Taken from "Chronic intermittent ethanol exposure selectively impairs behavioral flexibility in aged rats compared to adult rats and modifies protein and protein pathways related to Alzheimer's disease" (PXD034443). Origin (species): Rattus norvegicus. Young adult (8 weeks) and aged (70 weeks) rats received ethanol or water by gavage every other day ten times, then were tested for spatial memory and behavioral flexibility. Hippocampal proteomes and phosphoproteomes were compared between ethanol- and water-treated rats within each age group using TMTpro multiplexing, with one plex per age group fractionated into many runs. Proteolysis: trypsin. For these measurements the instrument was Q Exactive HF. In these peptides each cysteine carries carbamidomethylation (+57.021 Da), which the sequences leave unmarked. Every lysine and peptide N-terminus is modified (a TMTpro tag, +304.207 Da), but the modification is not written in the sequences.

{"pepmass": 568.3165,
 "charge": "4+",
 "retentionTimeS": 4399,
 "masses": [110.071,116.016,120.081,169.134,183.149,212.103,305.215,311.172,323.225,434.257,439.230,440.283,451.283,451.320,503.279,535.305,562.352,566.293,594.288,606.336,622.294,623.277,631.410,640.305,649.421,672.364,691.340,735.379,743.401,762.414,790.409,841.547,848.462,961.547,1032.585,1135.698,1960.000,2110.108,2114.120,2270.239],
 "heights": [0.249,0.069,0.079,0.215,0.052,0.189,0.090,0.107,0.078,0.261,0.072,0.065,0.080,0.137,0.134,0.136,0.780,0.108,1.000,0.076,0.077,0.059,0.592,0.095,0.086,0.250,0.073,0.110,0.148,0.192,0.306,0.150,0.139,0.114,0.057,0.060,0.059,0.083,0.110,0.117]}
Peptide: ECPVPNVQNSPIPT[Dehydrated]K [85%]
PTMs: dehydration on T14
Mass error: -0.7 ppm
Explained intensity: 48%
Cleavages seen: 7 of 14
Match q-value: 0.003
Neutral mass: 2269.237 Da
Order not fixed by the main ion series: P5-S10, P11-I12, P13-T14
Fragment annotation:
- 305.215: intact tag
- 311.172: internal VPN
- 434.257: b1+
- 439.230: internal PNVQ
- 451.320: y1+
- 566.293: a2+
- 594.288: b2+
- 631.410: y3+
- 640.305: internal PNVQNS
- 691.340: b3+
- 762.414: a4+
- 790.409: b4+
- 841.547: y5+
- 2270.239: parent+